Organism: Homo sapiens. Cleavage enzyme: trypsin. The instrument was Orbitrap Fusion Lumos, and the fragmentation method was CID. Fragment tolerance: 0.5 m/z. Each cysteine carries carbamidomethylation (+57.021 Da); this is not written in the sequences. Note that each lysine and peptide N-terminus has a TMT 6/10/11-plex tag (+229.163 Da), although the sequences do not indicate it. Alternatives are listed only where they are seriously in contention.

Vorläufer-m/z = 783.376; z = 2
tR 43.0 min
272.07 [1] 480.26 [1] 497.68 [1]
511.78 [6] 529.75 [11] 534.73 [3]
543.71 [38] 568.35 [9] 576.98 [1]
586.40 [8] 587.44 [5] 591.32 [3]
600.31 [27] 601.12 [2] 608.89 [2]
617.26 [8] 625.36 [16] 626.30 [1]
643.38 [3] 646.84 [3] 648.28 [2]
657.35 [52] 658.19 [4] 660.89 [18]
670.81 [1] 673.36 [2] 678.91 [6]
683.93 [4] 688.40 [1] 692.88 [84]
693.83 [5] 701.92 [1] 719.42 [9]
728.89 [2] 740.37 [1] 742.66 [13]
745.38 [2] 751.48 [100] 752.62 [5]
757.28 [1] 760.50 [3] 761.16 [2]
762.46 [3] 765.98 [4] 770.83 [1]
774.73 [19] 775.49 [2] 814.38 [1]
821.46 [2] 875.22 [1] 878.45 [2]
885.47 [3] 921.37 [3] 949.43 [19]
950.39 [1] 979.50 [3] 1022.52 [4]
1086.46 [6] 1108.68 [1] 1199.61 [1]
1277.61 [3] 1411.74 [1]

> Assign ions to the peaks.
- 480.26: y(4)
- 617.26: y(5)
- 745.38: y(7)
- 979.50: y(9)
- 821.46: b(5)
- 949.43: b(7)
- 1086.46: b(8)
- 543.71: b(8) 2+
- 1199.61: b(9)
- 657.35: b(10) 2+
- 692.88: b(11) 2+
- 921.37: a(7)
- 600.31: y(5)-NH3 or b(9) 2+
- 950.39: b(7) iso1

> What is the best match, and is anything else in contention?
1. EVESM(ox)GAHLNAY - 0.99

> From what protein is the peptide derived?
Cytochrome b-c1 complex subunit 1, mitochondrial (UQCRC1, P31930), residues 112 to 123.

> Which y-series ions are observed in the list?
y4, y5, y7 and y9.